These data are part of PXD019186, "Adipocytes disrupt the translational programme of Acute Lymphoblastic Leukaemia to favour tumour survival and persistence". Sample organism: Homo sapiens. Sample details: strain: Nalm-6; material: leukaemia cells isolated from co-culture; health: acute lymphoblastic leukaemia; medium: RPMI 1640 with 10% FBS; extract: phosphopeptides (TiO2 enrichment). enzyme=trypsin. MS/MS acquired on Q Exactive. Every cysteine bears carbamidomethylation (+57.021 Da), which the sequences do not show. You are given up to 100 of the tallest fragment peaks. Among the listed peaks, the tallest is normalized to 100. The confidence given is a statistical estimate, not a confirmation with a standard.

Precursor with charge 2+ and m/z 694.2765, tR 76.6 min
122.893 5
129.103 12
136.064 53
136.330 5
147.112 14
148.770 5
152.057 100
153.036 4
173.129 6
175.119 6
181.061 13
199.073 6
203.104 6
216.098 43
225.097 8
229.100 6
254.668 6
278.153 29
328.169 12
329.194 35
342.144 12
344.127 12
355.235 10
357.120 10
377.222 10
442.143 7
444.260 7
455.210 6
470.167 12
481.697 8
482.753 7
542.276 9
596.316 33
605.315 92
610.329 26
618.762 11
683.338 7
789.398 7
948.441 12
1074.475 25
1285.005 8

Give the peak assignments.
147.11 y1
278.15 y2
377.22 y3
605.32 y5
948.44 y8
216.10 b2
129.10 y1-H2O
1074.48 y10-H3PO4
199.07 b2-NH3
342.14 b4-H3PO4
328.17 internal PMV
344.13 internal PMD

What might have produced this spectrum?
{"SQGS(ph)PMDPMVMK": "99%"}

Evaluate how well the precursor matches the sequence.
With a calculated m/z of 694.2764, the error comes to +0.1 ppm.

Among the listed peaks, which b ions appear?
b2.

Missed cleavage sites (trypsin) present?
None were missed.